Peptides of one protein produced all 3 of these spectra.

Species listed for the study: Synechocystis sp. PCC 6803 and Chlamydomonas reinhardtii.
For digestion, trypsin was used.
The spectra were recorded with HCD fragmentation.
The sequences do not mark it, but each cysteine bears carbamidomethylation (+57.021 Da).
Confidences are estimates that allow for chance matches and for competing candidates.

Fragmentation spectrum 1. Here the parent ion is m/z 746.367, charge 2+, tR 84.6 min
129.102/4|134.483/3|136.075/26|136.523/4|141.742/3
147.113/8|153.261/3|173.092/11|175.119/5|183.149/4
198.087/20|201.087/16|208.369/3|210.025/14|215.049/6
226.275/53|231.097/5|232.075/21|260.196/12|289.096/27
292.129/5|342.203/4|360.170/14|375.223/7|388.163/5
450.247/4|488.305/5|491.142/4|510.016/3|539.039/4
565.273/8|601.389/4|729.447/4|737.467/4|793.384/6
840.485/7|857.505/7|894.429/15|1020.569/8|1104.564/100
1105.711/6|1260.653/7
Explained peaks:
ion	m/z
y1	175.119
y3	450.247
y4	565.273
y6	793.384
y7	894.429
y9	1104.564
y11	1260.653
b2	232.075
b3	289.096
b4	388.163
a4	360.170
Candidate sequences:
* ACGVPLTLDDFQR | 99%

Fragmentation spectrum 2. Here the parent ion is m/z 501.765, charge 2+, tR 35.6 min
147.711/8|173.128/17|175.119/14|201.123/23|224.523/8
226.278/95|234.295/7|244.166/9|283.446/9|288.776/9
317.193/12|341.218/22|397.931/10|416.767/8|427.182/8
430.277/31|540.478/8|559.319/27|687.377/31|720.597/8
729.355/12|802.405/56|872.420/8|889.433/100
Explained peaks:
ion	m/z
y1	175.119
y3	317.193
y4	430.277
y5	559.319
y6	687.377
y7	802.405
y8	889.433
b2	201.123
b4-NH3	427.182
a2	173.128
Candidate sequences:
* ISDQELAAR | 99%

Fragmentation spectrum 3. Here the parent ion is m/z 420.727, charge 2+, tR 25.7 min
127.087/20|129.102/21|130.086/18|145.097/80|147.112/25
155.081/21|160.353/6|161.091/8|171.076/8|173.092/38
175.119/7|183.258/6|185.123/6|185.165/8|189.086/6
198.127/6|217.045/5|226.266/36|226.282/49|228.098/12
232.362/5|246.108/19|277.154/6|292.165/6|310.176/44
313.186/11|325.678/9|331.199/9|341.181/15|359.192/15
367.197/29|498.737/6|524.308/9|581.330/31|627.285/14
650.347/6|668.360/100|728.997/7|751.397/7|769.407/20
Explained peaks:
ion	m/z
y1	147.112
y2	310.176
y4	524.308
y5	581.330
y6	668.360
y7	769.407
b2	173.092
y1-H2O	129.102
y1-NH3	130.086
y2-H2O	292.165
y6-H2O	650.347
y6-H2O^2	325.678
y7-H2O	751.397
b2-H2O	155.081
a2	145.097
int(TS-CO)	161.091
int(TS-H2O)	171.076
int(TS)	189.086
int(TSG-H2O)	228.098
int(TSG)	246.108
int(LY)	277.154
int(SGTL)	359.192
Candidate sequences:
* ATSGTLYK | 99%

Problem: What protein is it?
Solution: dihydroxy-acid dehydratase (CHLRE_03g206600v5, A8IX80, Chlamydomonas reinhardtii).

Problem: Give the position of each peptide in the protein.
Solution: ACGVPLTLDDFQR (330-342), ISDQELAAR (562-570), ATSGTLYK (581-588).

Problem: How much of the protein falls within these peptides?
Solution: Covered: 30 of 604 residues = 5%.